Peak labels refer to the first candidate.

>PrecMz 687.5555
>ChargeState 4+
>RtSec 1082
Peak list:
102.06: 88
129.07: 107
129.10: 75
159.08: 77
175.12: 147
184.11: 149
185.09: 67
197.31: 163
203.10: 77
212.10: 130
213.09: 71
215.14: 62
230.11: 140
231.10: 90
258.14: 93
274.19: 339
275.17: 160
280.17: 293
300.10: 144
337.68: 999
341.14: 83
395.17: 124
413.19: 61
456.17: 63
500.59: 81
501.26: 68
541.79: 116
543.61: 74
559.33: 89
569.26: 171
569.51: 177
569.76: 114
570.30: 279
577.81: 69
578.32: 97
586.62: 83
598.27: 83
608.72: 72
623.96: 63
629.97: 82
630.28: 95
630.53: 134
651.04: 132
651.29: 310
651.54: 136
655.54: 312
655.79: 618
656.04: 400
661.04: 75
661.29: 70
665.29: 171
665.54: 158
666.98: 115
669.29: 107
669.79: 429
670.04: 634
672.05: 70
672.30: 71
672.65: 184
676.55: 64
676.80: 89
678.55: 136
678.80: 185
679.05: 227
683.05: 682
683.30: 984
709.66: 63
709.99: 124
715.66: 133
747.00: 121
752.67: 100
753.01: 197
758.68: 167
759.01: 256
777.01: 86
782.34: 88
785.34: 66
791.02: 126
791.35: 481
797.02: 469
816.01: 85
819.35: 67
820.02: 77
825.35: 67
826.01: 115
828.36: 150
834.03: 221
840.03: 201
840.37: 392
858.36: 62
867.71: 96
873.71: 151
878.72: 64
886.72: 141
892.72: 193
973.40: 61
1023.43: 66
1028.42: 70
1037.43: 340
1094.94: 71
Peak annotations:
y1+ +R: 175.12
y2+ +V: 274.19
y4+ +RE: 559.33
y4++: 280.17
y5++ +D: 337.68
y8++ +TPE: 501.26
y12+++: 500.59
y13+++ +E: 543.61
y14+++ +E: 586.62
y16+++ +EE: 672.65
y17+++ +E: 715.66
y18+++ +E: 758.68
y19+++ +D: 797.02
y20+++ +E: 840.03
y20++++: 630.28
y21+++ +T: 873.71
y21++++: 655.54
y22+++ +G: 892.72
y22++++: 669.79
b2+ +AG: 129.07
b3+ +T: 230.11
b18++: 1037.43
b19++ +D: 1094.94
b21+++ +RE: 825.35
b22+++ +V: 858.36
b3-H2O+: 212.10
b4-H2O+: 341.14
b5-H2O+: 456.17
b18-H2O++: 1028.42
prec-H2O++++: 683.05
prec-NH3++++: 683.30
imm. E: 102.06
y20++++ 13C: 630.53
y21++++ 13C: 655.79
y21++++ 13C2: 656.04
y22++++ 13C: 670.04
y18+++ 13C: 759.01
y20+++ 13C: 840.37
Plausible peptides:
1) AGTEDEEEEEEGRRETPEDREVR [0.99]
Mods: none
Calculated mass: 2746.1914 Da
Backbone bonds with an ion: 15 of 22
Protein match: Proteasome assembly chaperone 1 (PSMG1, O95456)
Order not shown by the fragments: G12-E15, T16-E18, R20-E21

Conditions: Organism(s): Homo sapiens. Sample conditions: strain: HEK293; material: cells; extract: total proteome; method: SILAC labelling; fraction: 04. Enzymatic digestion was performed using trypsin. The data were collected using HCD fragmentation.